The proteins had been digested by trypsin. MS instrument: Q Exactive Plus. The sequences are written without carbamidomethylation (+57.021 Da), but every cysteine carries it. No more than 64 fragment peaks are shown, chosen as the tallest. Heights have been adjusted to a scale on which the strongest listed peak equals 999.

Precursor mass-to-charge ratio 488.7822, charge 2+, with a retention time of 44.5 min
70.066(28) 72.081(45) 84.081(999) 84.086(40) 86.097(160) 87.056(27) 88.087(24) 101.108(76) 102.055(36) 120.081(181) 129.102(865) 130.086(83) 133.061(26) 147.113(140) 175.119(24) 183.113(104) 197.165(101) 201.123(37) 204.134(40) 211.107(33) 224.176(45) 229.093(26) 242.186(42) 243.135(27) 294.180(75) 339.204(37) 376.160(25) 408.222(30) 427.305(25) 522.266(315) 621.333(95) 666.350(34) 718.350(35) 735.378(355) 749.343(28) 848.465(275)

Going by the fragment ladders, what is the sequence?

A precursor at m/z 488.7822 with charge 2+ means a neutral mass of 975.550 Da.

We read the y series from the C-terminus, starting from water plus a proton (19.018):
y1 147.113: +128.095 = K
y2 294.180: +147.067 = F
y3 408.222: +114.042 = N
y ion 522.266: +114.044 = a gap consistent with N, or G + G
y ion 621.333: +99.067 = V
y ion 735.378: +114.045 = N
y ion 848.465: +113.087 = L/I
Taking the last y ion from MH+ leaves 128.09 = K

From these steps alone: KLNV[114.044]NFK. L = Leu or Ile.

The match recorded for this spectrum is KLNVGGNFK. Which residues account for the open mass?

114.044 Da is GG, whose residues add up to 114.043.
Total: 975.550 Da calculated, 975.550 Da from the precursor.

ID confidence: secure, 99%
Annotation: immonium V 72.08, immonium K-NH3 84.08, immonium L/I 86.10, immonium N 87.06, a1 101.11, immonium F 120.08, y1-H2O 129.10, y1-NH3 130.09, y1 147.11, b2-H2O 224.18, internal GGN 229.09, b2 242.19, y2 294.18, b3-NH3 339.20, internal GGNF 376.16, y3 408.22, y5 522.27, y6 621.33, b7-NH3 666.35, y7-NH3 718.35, y7 735.38, y8 848.47